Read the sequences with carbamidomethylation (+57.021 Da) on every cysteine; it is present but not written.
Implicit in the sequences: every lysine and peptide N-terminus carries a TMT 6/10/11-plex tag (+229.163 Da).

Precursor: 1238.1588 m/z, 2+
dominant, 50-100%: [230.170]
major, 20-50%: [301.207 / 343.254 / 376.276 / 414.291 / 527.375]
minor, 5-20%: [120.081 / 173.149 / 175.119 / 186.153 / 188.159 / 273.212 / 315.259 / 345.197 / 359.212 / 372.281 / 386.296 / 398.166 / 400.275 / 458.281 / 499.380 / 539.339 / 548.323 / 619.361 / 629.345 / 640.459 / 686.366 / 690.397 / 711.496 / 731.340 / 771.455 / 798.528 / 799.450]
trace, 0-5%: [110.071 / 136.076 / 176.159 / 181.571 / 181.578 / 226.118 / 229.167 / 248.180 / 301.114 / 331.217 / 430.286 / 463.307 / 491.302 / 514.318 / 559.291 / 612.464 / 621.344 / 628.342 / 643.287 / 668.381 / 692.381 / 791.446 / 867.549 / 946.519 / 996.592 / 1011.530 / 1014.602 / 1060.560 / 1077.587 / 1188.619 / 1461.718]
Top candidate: LALLASSEPQGDCLTAAGDK
Match confidence: near certain
Monoisotopic mass: 2474.3092 Da
Precursor mass error: -2.5 ppm
Bonds covered: 13 of 19
Observed mass: 2474.303 Da
Annotated peaks: 376.276 [y1+ +K], 491.302 [y2+ +D], 548.323 [y3+ +G], 619.361 [y4+ +A], 690.397 [y5+ +A], 791.446 [y6+ +T], 1461.718 [y12+], 343.254 [b1+ +L], 414.291 [b2+ +A], 527.375 [b3+ +L], 640.459 [b4+ +L], 711.496 [b5+ +A], 798.528 [b6+ +S], 1014.602 [b8+ +SE], 867.549 [b7-H2O+], 996.592 [b8-H2O+], 315.259 [a1+], 386.296 [a2+], 499.380 [a3+], 612.464 [a4+], 301.114 [internal QGD], 398.166 [internal PQGD], 230.170 [cleaved tag]

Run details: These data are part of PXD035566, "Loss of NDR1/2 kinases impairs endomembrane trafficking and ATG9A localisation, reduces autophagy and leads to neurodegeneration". The sample under study is from Mus musculus. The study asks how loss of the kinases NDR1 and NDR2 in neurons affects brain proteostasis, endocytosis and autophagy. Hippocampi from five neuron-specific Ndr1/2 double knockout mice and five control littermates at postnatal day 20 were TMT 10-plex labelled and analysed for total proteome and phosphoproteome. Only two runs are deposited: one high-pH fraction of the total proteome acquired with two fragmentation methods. The enzyme used for digestion was trypsin. The fragmentation method was HCD, and the measurements were made on Orbitrap Eclipse.